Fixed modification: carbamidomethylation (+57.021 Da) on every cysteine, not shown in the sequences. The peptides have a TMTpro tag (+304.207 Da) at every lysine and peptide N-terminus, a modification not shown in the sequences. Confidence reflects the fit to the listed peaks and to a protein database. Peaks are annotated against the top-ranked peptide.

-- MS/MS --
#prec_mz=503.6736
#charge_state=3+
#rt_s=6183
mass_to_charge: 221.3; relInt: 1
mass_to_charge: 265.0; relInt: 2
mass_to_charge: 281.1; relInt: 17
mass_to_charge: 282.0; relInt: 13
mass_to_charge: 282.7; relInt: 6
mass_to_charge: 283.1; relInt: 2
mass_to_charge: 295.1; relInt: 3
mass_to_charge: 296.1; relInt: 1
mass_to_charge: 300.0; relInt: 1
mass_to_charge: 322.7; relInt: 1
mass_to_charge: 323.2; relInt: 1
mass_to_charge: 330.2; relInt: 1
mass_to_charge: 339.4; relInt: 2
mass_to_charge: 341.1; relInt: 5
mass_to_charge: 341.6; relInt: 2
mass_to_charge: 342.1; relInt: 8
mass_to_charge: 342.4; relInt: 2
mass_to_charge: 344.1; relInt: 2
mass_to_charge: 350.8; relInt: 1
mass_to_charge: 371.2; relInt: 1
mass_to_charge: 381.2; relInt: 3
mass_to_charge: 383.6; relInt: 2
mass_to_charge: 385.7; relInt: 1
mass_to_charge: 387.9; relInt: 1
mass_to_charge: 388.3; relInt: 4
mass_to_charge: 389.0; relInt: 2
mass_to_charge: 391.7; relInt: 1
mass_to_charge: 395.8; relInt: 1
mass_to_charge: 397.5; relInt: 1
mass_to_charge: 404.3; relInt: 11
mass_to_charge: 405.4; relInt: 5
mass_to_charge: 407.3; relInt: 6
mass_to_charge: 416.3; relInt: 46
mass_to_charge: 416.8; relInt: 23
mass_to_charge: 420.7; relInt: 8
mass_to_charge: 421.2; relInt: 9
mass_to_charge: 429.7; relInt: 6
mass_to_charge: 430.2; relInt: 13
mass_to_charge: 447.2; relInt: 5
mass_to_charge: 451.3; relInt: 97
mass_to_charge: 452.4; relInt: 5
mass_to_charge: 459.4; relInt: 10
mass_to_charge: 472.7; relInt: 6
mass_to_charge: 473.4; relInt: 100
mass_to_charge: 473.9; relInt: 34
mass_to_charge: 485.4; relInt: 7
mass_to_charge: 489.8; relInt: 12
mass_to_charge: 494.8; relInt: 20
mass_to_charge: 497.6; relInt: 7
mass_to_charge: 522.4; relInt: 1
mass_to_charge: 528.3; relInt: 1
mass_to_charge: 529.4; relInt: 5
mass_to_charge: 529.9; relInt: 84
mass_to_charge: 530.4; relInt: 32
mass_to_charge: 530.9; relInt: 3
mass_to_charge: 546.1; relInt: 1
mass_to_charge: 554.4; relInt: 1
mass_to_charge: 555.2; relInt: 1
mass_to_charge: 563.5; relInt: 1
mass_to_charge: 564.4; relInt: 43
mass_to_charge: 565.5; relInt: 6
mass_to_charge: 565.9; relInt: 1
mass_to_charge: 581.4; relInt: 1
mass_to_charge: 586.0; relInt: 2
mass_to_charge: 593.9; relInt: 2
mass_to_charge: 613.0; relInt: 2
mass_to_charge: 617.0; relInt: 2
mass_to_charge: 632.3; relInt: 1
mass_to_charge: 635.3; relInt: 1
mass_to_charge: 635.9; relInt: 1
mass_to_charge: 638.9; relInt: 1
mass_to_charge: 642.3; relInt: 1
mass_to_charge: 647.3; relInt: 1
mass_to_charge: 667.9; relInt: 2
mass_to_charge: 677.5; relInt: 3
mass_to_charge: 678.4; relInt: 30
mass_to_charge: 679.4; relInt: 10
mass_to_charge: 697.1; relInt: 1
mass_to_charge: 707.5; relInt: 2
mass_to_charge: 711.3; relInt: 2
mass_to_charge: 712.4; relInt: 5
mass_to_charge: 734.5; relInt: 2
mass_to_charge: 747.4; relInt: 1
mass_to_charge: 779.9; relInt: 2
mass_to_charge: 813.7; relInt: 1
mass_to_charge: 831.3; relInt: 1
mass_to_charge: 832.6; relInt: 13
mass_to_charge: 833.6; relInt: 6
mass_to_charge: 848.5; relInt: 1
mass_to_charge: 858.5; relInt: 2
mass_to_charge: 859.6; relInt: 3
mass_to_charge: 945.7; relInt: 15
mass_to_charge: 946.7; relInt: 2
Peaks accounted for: 451.3 [y1] | 564.4 [y2] | 282.7 [y2^2] | 677.5 [y3] | 416.3 [y5^2] | 678.4 [b3] | 388.3 [b4^2] | 832.6 [b5] | 945.7 [b6] | 529.9 [b7^2] | 452.4 [y1+i] | 679.4 [b3+i] | 833.6 [b5+i] | 946.7 [b6+i]
Putative peptide: LFLPGLLK - fairly high, 95%
Mass error: +0.2 ppm; Explained intensity: 44%; Cleavages seen: 5 of 7; Stretches of unproven order: L1-L3

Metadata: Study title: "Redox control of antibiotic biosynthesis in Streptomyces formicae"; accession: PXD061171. Sample species: Streptomyces formicae. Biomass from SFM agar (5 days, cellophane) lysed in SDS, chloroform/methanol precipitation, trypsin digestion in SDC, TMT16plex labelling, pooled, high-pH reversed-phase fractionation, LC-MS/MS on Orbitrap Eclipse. Enzyme: trypsin. MS2 spectra: CID, acquired on Orbitrap Eclipse. Expect fragment mass errors of up to 0.5 m/z.